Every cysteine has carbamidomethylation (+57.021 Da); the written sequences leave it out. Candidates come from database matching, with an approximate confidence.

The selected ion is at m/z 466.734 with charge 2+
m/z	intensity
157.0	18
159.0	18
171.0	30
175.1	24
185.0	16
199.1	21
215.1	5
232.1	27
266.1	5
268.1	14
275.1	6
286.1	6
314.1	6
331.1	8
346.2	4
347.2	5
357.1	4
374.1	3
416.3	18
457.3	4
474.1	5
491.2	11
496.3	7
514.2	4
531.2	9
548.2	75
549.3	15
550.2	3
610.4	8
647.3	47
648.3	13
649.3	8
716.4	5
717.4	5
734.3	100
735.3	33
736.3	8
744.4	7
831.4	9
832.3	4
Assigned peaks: y1 +R at 175.1 | y3 +GV at 331.1 | y4 +C at 491.2 | y5 +G at 548.2 | y6 +V at 647.3 | y7 +S at 734.3 | y8 +P at 831.4 | y8²⁺ at 416.3 | b2 +TP at 199.1 | b3 +S at 286.1 | y1-H2O at 157.0 | y3-NH3 at 314.1 | y4-NH3 at 474.1 | y5-NH3 at 531.2 | y7-H2O at 716.4 | y7-NH3 at 717.4 | b3-H2O at 268.1 | a2 at 171.0 | a4 at 357.1 | y5 isotope at 549.3 | y6 isotope at 648.3 | y7 isotope at 735.3 | y8 isotope at 832.3
Match: TPSVGCGVR
How sure: firm, 99%
Modified residues: only the fixed ones; Bond coverage: 7 of 8; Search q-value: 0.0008; Protein: Tetraspanin (cd151, A0A8M2BLG9); Position in protein: 193-201; Organism: Danio rerio; Observed mass: 931.453 Da; Order taken from the database: G7-V8

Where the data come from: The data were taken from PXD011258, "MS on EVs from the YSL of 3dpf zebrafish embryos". This sample is of Danio rerio origin. Digestion: trypsin. Instrument = LTQ Orbitrap; fragmentation = HCD. Fragment masses are of low resolution, good to about 0.5 m/z.